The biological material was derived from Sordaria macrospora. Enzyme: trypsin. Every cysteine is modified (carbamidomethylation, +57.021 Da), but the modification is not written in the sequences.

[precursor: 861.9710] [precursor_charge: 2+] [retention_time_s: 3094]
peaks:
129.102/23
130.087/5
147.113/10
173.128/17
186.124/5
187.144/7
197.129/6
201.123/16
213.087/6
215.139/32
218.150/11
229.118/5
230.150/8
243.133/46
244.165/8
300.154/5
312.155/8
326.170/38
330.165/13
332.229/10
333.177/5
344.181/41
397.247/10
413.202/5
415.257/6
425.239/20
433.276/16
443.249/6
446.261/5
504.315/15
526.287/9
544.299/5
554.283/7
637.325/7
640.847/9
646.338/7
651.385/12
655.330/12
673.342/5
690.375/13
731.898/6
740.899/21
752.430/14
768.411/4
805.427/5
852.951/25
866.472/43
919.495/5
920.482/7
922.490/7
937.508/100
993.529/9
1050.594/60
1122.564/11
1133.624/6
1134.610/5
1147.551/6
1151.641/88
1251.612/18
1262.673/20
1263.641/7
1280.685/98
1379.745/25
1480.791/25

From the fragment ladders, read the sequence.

For precursor m/z 861.9710 and charge 2+: neutral mass 1721.927 Da.

y ladder (C-terminus first), start = water + proton (19.018):
y1 147.113: +128.095 = K
y3 332.229: +185.116 = a gap, perhaps G + K
y4 433.276: +101.047 = T
y5 504.315: +71.039 = A
y6 651.385: +147.070 = F
y7 752.430: +101.045 = T
y8 866.472: +114.042 = N
y9 937.508: +71.036 = A
y10 1050.594: +113.086 = L/I
y11 1151.641: +101.047 = T
y12 1280.685: +129.044 = E
y13 1379.745: +99.060 = V
y14 1480.791: +101.046 = T
From the last y ion to the intact peptide (MH+): 242.14 = a gap, perhaps E + L/I, or K + N

b series from the N-terminal end, starting value H+ (1.007):
b2 243.133: +242.126 = a gap, perhaps E + L/I, or K + N
b3 344.181: +101.048 = T
b4 443.249: +99.068 = V
b6 673.342: +230.093 = a gap, perhaps E + T, or M + V

So far the sequence reads (242.126 Da)TVETLANTFAT(185.116 Da)K, with masses in place of the unread parts. Any L could be I.

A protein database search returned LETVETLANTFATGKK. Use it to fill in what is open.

Gap 242.126 -> LE (242.127)
Gap 185.116 -> GK (185.116)
Whole peptide: calculated 1721.920 Da, measured 1721.927.

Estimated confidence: very strong
Ion assignments: 129.102 y1-H2O, 130.087 y1-NH3, 147.113 y1, 173.128 internal TV-CO, 186.124 internal GK, 201.123 internal TV, 215.139 a2, 229.118 internal VE, 243.133 b2, 312.155 internal ETV-H2O, 326.170 b3-H2O, 330.165 internal ETV, 332.229 y3, 344.181 b3, 415.257 a4, 425.239 b4-H2O, 433.276 y4, 443.249 b4, 504.315 y5, 554.283 b5-H2O, 640.847 y12^2, 651.385 y6, 655.330 b6-H2O, 673.342 b6, 690.375 y13^2, 731.898 y14-H2O^2, 740.899 y14^2, 752.430 y7, 768.411 b7-H2O, 805.427 y15^2, 866.472 y8, 919.495 y9-H2O, 920.482 y9-NH3, 937.508 y9, 1050.594 y10, 1133.624 y11-H2O, 1134.610 y11-NH3, 1151.641 y11, 1262.673 y12-H2O, 1280.685 y12, 1379.745 y13, 1480.791 y14
Another precursor seems to contribute: ELTKEEAYIAELDAK, 2+, precursor 861.95. Ions: 218.150 y2, 333.177 y3, 446.261 y4, 646.338 y6, 922.490 y8, 993.529 y9, 1122.564 y10, 1251.612 y11